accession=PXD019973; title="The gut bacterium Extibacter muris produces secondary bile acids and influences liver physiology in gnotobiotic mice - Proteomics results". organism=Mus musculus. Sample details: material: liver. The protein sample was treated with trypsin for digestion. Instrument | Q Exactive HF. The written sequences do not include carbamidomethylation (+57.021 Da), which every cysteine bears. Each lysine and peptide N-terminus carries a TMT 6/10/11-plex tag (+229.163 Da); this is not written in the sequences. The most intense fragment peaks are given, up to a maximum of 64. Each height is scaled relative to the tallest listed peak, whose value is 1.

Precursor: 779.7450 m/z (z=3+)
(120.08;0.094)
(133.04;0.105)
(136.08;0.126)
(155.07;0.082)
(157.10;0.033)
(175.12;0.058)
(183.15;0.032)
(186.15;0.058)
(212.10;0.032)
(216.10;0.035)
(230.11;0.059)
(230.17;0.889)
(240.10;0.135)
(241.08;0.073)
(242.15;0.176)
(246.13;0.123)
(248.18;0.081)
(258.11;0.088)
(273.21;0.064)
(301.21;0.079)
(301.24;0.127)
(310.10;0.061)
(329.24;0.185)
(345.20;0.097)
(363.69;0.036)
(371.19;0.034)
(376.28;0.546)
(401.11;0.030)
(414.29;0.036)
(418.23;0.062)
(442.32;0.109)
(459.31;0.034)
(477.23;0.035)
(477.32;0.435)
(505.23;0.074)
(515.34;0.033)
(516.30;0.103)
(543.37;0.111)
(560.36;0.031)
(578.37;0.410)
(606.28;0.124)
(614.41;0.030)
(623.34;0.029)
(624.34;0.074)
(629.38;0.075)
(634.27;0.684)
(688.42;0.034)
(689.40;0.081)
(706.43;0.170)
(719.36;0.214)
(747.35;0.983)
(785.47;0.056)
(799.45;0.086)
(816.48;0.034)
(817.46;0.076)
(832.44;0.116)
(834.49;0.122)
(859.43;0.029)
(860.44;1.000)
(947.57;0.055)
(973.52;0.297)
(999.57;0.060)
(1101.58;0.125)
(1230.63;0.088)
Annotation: 376.28 y1 +K; 477.32 y2 +T; 578.37 y3 +T; 706.43 y4 +Q; 834.49 y5 +Q; 947.57 y6 +I; 345.20 b1 +D; 505.23 b2 +C; 634.27 b3 +E; 747.35 b4 +L; 860.44 b5 +L; 973.52 b6 +L; 1101.58 b7 +Q; 1230.63 b8 +E; 459.31 y2-H2O; 560.36 y3-H2O; 688.42 y4-H2O; 689.40 y4-NH3; 816.48 y5-H2O; 817.46 y5-NH3; 477.23 a2; 606.28 a3; 719.36 a4; 832.44 a5; 212.10 internal QT-H2O; 230.11 internal QT; 240.10 internal QE-H2O; 242.15 internal LQ; 258.11 internal QE; 371.19 internal LQE; 133.04 Imm-C(cam); 230.17 whole tag
Assignment: DCELLLQECIQQTTK (confidence 99%)
Mods: only the fixed ones; Molecular formula: C93[13C]8H171N23[15N]2O33S2; Monoisotopic mass: 2336.2122 Da; Explained intensity: 76%; Organism: Mus musculus; Order not shown by the fragments: none